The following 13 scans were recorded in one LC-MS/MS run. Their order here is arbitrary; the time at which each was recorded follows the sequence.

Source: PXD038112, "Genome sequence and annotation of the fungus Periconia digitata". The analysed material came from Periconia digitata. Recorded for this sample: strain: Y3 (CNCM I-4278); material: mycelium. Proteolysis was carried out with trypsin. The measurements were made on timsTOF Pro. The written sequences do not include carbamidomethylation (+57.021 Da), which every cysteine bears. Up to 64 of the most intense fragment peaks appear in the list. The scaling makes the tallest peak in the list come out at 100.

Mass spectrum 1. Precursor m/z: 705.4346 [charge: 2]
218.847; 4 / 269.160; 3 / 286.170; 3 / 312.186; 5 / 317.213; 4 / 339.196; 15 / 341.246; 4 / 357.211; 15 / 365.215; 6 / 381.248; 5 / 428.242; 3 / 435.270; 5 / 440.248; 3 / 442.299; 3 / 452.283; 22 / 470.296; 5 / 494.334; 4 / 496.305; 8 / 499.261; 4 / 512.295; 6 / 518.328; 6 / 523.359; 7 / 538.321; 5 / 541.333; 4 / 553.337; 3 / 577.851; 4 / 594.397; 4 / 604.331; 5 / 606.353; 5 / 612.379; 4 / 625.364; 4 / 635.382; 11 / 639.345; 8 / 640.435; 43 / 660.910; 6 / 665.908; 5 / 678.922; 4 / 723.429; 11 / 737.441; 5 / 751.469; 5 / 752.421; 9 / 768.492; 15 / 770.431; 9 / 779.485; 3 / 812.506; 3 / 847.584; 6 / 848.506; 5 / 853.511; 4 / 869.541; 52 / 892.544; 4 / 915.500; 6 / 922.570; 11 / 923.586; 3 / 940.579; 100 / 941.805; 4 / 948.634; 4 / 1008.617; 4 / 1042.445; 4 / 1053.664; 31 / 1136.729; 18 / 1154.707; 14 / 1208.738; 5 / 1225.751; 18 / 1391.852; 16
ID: ALATIATQPLIVAK
Confidence: 99%
Ions assigned: 317.213 y3+; 640.435 y6+; 768.492 y7+; 869.541 y8+; 435.270 y8++; 940.579 y9+; 1053.664 y10+; 1154.707 y11+; 577.851 y11++; 1225.751 y12+; 357.211 b4+; 470.296 b5+; 541.333 b6+; 770.431 b8+; 751.469 y7-NH3+; 922.570 y9-H2O+; 518.328 y10-H2O++; 1208.738 y12-NH3+; 660.910 y13-H2O++; 339.196 b4-H2O+; 452.283 b5-H2O+; 752.421 b8-H2O+; 442.299 a5+; 440.248 internal TQPL; 494.334 internal PLIVA
tR = 31.6 min

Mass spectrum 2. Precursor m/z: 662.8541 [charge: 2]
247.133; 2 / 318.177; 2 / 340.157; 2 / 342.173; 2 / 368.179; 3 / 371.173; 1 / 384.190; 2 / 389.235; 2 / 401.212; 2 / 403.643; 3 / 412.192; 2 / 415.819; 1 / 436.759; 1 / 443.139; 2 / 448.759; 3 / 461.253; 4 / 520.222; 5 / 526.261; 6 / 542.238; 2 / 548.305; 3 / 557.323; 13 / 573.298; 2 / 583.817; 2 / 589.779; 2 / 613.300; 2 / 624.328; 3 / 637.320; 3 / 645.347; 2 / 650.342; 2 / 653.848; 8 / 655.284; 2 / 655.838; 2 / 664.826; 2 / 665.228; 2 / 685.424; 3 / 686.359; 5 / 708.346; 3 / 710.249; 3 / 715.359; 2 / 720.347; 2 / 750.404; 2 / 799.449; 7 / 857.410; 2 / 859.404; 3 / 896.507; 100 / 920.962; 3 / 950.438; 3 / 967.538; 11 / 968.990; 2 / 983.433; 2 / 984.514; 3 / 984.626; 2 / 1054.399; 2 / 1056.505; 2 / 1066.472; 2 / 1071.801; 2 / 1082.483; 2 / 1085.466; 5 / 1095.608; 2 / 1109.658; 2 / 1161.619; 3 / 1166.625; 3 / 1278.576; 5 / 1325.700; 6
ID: SAAQAPIEPAEIK
Confidence: 99%
Ions assigned: 389.235 y3+; 557.323 y5+; 686.359 y6+; 799.449 y7+; 896.507 y8+; 448.759 y8++; 967.538 y9+; 1095.608 y10+; 548.305 y10++; 1166.625 y11+; 583.817 y11++; 526.261 b6+; 340.157 b4-H2O+; 653.848 parent-H2O++; 342.173 internal AAQA
tR = 19.8 min

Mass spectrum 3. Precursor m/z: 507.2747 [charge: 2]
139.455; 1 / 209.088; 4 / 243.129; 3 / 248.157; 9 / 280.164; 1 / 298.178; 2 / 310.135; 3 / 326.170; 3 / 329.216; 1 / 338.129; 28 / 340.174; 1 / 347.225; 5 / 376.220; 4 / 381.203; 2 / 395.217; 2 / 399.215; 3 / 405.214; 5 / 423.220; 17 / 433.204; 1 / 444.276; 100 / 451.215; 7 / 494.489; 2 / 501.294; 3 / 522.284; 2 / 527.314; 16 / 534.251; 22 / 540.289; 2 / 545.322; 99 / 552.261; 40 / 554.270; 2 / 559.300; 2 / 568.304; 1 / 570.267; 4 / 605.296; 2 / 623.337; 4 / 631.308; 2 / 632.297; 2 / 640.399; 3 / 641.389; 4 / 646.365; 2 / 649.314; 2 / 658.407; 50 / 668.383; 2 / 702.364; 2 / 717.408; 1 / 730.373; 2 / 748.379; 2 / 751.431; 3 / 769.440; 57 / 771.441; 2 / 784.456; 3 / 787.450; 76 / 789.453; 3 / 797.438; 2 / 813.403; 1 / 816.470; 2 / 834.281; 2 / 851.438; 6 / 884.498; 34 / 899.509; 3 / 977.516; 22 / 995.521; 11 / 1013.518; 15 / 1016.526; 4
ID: EPELTPVTK
Confidence: 99%
Ions assigned: 248.157 y2+; 347.225 y3+; 444.276 y4+; 545.322 y5+; 658.407 y6+; 787.450 y7+; 884.498 y8+; 570.267 b5+; 329.216 y3-H2O+; 527.314 y5-H2O+; 640.399 y6-H2O+; 769.440 y7-H2O+; 209.088 b2-H2O+; 338.129 b3-H2O+; 451.215 b4-H2O+; 552.261 b5-H2O+; 649.314 b6-H2O+; 748.379 b7-H2O+; 243.129 internal EL
tR = 15.8 min

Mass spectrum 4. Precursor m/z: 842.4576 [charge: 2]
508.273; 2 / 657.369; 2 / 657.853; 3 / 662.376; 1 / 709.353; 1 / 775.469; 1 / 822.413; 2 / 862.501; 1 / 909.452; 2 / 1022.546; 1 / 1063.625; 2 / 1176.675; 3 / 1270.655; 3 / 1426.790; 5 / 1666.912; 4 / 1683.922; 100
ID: AWLHNSISLFTPVAK
Confidence: 99%
Ions assigned: 662.376 y6+; 775.469 y7+; 862.501 y8+; 1176.675 y11+; 657.369 y12++; 1426.790 y13+; 508.273 b4+; 709.353 b6+; 822.413 b7+; 909.452 b8+; 1022.546 b9+; 1270.655 b11+; 1683.922 parent+
tR = 32.9 min

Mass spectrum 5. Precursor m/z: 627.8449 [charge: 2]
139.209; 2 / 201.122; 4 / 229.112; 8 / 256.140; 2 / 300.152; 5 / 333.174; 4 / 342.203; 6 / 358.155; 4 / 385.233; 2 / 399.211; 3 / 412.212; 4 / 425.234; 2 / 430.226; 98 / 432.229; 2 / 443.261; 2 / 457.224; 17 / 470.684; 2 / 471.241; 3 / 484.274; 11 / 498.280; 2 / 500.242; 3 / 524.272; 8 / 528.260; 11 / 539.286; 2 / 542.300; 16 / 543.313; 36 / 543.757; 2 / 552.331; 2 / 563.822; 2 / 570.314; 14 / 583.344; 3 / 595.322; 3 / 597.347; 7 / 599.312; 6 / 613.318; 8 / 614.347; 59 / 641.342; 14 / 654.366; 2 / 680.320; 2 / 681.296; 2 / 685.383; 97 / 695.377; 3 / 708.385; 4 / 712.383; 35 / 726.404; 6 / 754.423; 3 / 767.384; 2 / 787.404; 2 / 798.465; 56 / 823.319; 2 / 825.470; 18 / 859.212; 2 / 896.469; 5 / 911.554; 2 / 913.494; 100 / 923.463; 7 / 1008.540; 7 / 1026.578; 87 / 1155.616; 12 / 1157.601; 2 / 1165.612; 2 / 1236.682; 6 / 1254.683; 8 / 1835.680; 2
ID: VEIDLAAIPEGK
Confidence: 99%
Ions assigned: 333.174 y3+; 430.226 y4+; 543.313 y5+; 614.347 y6+; 685.383 y7+; 798.465 y8+; 913.494 y9+; 1026.578 y10+; 1155.616 y11+; 342.203 b3+; 457.224 b4+; 570.314 b5+; 641.342 b6+; 712.383 b7+; 825.470 b8+; 412.212 y4-H2O+; 896.469 y9-NH3+; 201.122 a2+; 1254.683 parent+; 300.152 internal DLA; 471.241 internal EIDL
tR = 31.5 min

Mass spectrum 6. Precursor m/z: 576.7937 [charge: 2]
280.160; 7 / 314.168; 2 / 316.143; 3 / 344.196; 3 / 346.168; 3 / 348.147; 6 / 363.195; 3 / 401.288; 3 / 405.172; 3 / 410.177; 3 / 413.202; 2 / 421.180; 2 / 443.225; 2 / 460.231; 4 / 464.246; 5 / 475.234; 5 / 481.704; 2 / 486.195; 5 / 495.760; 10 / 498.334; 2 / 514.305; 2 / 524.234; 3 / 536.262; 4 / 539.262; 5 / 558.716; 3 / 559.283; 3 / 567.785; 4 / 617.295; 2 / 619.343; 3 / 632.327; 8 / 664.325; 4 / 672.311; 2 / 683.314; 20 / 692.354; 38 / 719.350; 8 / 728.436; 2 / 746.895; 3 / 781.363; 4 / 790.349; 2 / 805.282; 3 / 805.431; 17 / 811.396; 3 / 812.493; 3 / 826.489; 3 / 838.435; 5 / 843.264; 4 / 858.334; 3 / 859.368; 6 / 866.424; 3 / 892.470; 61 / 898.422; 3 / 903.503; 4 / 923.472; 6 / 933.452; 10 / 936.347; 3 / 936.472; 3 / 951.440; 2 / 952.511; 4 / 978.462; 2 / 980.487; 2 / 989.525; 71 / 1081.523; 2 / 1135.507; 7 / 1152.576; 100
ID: YPSIDLTSTR
Confidence: 99%
Ions assigned: 363.195 y3+; 464.246 y4+; 692.354 y6+; 805.431 y7+; 892.470 y8+; 989.525 y9+; 978.462 b9+; 346.168 y3-NH3+; 280.160 y5-H2O++; 443.225 b4-H2O+; 567.785 parent-H2O++; 413.202 internal PSID
tR = 25.6 min

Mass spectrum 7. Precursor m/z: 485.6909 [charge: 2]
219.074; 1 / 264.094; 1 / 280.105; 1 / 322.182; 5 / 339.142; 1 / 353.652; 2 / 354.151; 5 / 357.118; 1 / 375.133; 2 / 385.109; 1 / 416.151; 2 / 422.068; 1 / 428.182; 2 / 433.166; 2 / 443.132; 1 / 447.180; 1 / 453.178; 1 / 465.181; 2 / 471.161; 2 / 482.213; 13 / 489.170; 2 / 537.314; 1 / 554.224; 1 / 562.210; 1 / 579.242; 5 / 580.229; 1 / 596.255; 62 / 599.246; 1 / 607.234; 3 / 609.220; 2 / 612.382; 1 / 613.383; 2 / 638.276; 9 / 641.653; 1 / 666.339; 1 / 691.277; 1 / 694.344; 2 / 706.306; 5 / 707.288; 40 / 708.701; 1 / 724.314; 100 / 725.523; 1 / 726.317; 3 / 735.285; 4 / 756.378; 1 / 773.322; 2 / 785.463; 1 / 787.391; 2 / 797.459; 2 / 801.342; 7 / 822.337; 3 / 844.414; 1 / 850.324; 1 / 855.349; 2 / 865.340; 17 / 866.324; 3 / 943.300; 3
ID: DMQNCFR
Confidence: 99%
Ions assigned: 322.182 y2+; 482.213 y3+; 596.255 y4+; 724.314 y5+; 855.349 y6+; 428.182 y6++; 375.133 b3+; 489.170 b4+; 465.181 y3-NH3+; 707.288 y5-NH3+; 354.151 y5-NH3++; 357.118 b3-H2O+; 471.161 b4-H2O+; 219.074 a2+
tR = 13.6 min

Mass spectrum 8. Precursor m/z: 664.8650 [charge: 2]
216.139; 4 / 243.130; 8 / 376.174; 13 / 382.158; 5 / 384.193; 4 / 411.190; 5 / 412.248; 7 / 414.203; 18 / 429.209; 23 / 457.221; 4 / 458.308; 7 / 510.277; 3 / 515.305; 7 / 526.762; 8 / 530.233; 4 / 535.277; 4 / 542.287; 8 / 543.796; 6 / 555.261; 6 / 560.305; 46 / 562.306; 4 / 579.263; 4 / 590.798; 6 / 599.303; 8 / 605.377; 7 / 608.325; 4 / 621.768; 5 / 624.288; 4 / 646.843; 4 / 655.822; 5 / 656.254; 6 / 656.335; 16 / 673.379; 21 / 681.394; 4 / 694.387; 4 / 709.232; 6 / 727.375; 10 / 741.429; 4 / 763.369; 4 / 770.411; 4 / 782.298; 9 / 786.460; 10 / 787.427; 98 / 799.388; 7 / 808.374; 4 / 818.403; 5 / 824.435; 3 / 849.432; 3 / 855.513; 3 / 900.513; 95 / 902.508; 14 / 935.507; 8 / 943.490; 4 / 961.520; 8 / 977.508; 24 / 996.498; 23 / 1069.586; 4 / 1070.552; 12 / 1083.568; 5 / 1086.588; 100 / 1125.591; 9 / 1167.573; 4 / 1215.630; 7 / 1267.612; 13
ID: LEWINIALNDK
Confidence: 99%
Ions assigned: 376.174 y3+; 560.305 y5+; 673.379 y6+; 787.427 y7+; 900.513 y8+; 1086.588 y9+; 543.796 y9++; 1215.630 y10+; 608.325 y10++; 243.130 b2+; 429.209 b3+; 542.287 b4+; 656.335 b5+; 770.411 y7-NH3+; 1069.586 y9-NH3+; 535.277 y9-NH3++; 599.303 y10-H2O++
tR = 36.2 min

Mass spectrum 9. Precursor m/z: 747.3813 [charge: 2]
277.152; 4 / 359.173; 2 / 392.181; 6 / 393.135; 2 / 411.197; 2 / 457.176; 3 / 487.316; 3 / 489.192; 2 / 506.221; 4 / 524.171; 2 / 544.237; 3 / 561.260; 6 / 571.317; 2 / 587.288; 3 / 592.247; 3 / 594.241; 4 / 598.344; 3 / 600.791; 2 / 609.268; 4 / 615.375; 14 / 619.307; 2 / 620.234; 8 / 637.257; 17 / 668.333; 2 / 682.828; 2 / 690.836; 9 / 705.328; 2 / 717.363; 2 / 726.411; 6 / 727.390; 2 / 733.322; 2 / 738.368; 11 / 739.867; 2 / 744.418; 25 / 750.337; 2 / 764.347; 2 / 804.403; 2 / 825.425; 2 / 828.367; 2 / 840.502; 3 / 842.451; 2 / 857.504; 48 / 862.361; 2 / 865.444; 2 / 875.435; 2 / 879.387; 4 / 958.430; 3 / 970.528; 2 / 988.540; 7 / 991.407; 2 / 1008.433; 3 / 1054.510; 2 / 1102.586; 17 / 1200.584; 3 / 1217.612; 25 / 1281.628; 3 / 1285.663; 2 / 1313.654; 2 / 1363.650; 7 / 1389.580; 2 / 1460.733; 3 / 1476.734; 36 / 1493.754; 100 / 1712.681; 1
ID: LYDNMLEQNLIK
Confidence: 99%
Ions assigned: 487.316 y4+; 615.375 y5+; 744.418 y6+; 857.504 y7+; 988.540 y8+; 1102.586 y9+; 1217.612 y10+; 690.836 y11++; 277.152 b2+; 392.181 b3+; 506.221 b4+; 637.257 b5+; 750.337 b6+; 879.387 b7+; 598.344 y5-NH3+; 726.411 y6-H2O+; 727.390 y6-NH3+; 970.528 y8-H2O+; 1200.584 y10-NH3+; 600.791 y10-NH3++; 1363.650 y11-NH3+; 489.192 b4-NH3+; 620.234 b5-NH3+; 733.322 b6-NH3+; 862.361 b7-NH3+; 609.268 a5+; 738.368 parent-H2O++; 1493.754 parent+; 359.173 internal NML; 393.135 internal YDN
tR = 32.8 min

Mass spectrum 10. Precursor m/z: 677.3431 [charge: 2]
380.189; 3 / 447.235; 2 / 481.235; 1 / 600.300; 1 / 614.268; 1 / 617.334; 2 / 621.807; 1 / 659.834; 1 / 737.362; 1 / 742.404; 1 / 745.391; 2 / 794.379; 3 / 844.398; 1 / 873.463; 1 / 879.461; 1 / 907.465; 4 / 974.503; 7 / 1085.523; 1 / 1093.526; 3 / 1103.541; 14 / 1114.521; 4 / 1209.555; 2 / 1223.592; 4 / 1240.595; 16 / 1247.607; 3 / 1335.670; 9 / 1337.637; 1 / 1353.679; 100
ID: IHETQQGLWNK
Confidence: 99%
Ions assigned: 447.235 y3+; 617.334 y5+; 745.391 y6+; 873.463 y7+; 974.503 y8+; 1103.541 y9+; 1240.595 y10+; 380.189 b3+; 481.235 b4+; 737.362 b6+; 794.379 b7+; 907.465 b8+; 1093.526 b9+; 600.300 y5-NH3+; 1085.523 y9-H2O+; 1223.592 y10-NH3+; 879.461 a8+; 1353.679 parent+
tR = 12.0 min

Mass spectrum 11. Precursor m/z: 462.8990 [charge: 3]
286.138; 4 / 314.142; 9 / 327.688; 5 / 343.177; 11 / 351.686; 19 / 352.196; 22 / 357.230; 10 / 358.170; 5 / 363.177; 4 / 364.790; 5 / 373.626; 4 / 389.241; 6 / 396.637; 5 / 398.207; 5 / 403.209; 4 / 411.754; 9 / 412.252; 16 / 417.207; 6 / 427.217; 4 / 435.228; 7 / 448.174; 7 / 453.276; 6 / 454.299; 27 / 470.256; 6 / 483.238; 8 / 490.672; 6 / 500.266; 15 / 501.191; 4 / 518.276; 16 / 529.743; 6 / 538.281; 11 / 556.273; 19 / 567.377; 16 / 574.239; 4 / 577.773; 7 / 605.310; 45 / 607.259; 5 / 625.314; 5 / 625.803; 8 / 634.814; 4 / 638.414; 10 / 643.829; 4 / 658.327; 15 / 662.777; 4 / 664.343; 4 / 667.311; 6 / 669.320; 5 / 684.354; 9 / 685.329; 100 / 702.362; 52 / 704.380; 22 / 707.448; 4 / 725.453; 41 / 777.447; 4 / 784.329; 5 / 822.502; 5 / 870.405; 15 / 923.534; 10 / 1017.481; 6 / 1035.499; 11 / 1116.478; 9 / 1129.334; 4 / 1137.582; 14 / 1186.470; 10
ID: TLHFGEPSEIEK
Confidence: 99%
Ions assigned: 389.241 y3+; 518.276 y4+; 605.310 y5+; 702.362 y6+; 351.686 y6++; 1035.499 y9+; 352.196 b3+; 685.329 b6+; 556.273 b10++; 500.266 y4-H2O+; 684.354 y6-H2O+; 343.177 y6-NH3++; 870.405 y8-H2O+; 1017.481 y9-H2O+; 577.773 y10-H2O++; 634.814 y11-NH3++; 538.281 b5-H2O+; 667.311 b6-H2O+; 427.217 internal PSEI
Apparently also in the isolation window: TPSAIPPLK (2+, m/z 462.28): 286.138 b3+; 454.299 y4+; 470.256 b5+; 725.453 y7+; 777.447 b8+; 822.502 y8+
tR = 19.3 min

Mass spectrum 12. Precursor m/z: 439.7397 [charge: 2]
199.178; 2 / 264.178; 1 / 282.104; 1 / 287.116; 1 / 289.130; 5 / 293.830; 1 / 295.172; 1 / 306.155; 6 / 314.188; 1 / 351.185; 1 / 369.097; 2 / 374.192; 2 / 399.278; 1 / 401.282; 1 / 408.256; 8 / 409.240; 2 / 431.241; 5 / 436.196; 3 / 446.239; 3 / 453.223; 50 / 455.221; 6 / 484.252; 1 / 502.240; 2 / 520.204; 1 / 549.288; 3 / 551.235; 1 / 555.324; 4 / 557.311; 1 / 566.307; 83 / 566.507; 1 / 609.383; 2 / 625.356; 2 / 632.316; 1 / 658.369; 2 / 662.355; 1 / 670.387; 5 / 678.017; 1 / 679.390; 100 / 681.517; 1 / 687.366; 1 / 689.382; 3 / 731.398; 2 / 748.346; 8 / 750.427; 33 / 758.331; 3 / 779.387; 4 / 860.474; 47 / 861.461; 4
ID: QALLFMR
Confidence: 90%
Ions assigned: 306.155 y2+; 453.223 y3+; 566.307 y4+; 679.390 y5+; 750.427 y6+; 289.130 y2-NH3+; 436.196 y3-NH3+; 295.172 b3-H2O+; 408.256 b4-H2O+; 409.240 b4-NH3+; 555.324 b5-H2O+
tR = 29.0 min

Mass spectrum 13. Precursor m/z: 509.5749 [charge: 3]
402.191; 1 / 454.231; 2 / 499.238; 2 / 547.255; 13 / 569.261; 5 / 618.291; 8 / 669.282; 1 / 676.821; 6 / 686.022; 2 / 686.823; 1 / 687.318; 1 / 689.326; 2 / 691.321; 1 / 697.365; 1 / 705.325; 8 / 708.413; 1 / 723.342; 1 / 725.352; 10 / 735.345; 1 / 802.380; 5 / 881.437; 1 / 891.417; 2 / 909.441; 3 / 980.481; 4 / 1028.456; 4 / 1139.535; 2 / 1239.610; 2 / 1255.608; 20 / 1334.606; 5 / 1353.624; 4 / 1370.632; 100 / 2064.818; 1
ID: GVDARPEPSAWGER
Confidence: 99%
Ions assigned: 547.255 y4+; 618.291 y5+; 705.325 y6+; 802.380 y7+; 1028.456 y9+; 1255.608 y11+; 1370.632 y12+; 735.345 y13++; 725.352 b7+; 909.441 b9+; 980.481 b10+; 676.821 b13++; 687.318 y6-H2O+; 1353.624 y12-NH3+; 891.417 b9-H2O+; 1334.606 b13-H2O+; 881.437 a9+
tR = 15.3 min